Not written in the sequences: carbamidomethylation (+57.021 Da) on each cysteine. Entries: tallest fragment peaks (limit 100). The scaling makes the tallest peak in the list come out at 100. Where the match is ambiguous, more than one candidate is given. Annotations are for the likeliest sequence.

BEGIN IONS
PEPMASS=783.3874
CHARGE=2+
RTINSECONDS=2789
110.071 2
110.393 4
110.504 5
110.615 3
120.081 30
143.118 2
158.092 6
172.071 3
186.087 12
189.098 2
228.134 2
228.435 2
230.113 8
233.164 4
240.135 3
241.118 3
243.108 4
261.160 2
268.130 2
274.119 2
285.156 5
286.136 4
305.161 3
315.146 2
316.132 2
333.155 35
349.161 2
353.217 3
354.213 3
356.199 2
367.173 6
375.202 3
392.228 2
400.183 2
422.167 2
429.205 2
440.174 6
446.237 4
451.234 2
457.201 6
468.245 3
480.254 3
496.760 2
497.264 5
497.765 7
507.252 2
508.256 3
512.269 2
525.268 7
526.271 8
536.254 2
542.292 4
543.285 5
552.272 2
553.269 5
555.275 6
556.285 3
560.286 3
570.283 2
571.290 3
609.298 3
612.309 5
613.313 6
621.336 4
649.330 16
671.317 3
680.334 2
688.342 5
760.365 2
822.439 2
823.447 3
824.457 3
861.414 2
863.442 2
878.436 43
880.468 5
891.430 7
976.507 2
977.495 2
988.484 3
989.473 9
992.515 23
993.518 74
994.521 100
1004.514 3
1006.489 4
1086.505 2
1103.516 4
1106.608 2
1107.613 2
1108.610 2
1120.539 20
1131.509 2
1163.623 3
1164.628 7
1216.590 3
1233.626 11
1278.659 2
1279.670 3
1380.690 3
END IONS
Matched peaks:
| m/z | ion |
|---|---|
| 230.113 | y2 +PN |
| 367.173 | y3 +H |
| 480.254 | y4 +L |
| 609.298 | y5 +E |
| 680.334 | y6 +A |
| 878.436 | y8 +PT |
| 1006.489 | y9 +Q |
| 1120.539 | y10 +N |
| 1233.626 | y11 +I |
| 1380.690 | y12 +F |
| 186.087 | b2 +NA |
| 333.155 | b3 +F |
| 446.237 | b4 +I |
| 560.286 | b5 +N |
| 688.342 | b6 +Q |
| 349.161 | y3-H2O |
| 861.414 | y8-NH3 |
| 988.484 | y9-H2O |
| 989.473 | y9-NH3 |
| 1103.516 | y10-NH3 |
| 1216.590 | y11-NH3 |
| 315.146 | b3-H2O |
| 316.132 | b3-NH3 |
| 671.317 | b6-NH3 |
| 158.092 | a2 |
| 305.161 | a3 |
| 375.202 | internal FIN |
| 512.269 | internal PTAEL |
| 649.330 | internal PTAELH |
| 110.071 | immonium H |
| 120.081 | immonium F |
Proposed peptide: NAFINQPTAELHPN (prob. 0.99)
Mods: none | Formula: C69H104N20O22 | Bonds covered: 10 of 13 | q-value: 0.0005 | Protein's organism: Rattus norvegicus | Precursor neutral mass: 1564.760 Da | Residues whose order the peaks leave open: N1-A2, P7-T8, P13-N14

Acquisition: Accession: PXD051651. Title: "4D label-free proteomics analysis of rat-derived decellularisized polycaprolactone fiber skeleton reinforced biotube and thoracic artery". Sample organism: Rattus norvegicus. Conditions of this sample: material: decellularized polycaprolactone fiber reinforced biotube. The proteins had been digested by trypsin. The peptide ions were fragmented by HCD; the mass spectrometer was Orbitrap Fusion.